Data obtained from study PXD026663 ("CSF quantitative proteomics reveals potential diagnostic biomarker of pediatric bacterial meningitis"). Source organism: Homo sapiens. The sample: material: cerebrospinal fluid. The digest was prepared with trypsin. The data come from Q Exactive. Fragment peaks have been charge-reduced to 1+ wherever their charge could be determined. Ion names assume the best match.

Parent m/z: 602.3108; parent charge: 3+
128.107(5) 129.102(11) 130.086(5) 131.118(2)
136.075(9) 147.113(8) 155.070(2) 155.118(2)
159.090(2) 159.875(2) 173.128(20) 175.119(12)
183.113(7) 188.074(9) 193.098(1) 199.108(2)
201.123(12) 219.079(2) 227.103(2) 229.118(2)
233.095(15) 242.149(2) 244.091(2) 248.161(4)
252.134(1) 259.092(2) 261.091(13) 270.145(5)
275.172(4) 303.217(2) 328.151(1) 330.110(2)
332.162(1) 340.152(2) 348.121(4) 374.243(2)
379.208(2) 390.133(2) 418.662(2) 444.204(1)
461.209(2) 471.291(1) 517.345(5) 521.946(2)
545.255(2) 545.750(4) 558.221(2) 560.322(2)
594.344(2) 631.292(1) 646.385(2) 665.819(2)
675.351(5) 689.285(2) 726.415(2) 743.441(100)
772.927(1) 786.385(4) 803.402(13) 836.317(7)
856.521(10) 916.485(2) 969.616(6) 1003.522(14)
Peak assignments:
y1 +R: 175.119
y2 +K: 303.217
y4 +TL: 517.345
y5 +E: 646.385
y6 +P: 743.441
y7 +L: 856.521
y8 +L: 969.616
y10²⁺ +AM[Oxidation]: 594.344
y13²⁺ +EVE: 772.927
b2 +ME: 261.091
b3 +E: 390.133
b6 +VEA: 689.285
b7 +M[Oxidation]: 836.317
y6-NH3: 726.415
a2: 233.095
internal-PE-CO: 199.108
internal-EV-CO: 201.123
internal-AM[Oxidation]: 219.079
internal-PE: 227.103
internal-EV: 229.118
internal-EE: 259.092
internal-PET: 328.151
internal-EAM[Oxidation]-H2O: 330.110
internal-AM[Oxidation]L: 332.162
internal-EAM[Oxidation]: 348.121
internal-EAM[Oxidation]L: 461.209
Putative peptide: MEEVEAM[Oxidation]LLPETLKR, 0.99
Modified residues: oxidation on M7
Formula: C77H133N19O26S2
Theoretical neutral mass: 1803.9111 Da
Mass error: -0.3 ppm
Cleavages seen: 11 of 14
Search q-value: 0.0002
Protein: Alpha-1-antichymotrypsin (SERPINA3, P01011)
Measured neutral mass: 1803.911 Da
Order taken from the database: M1-E2, V4-E5, T12-L13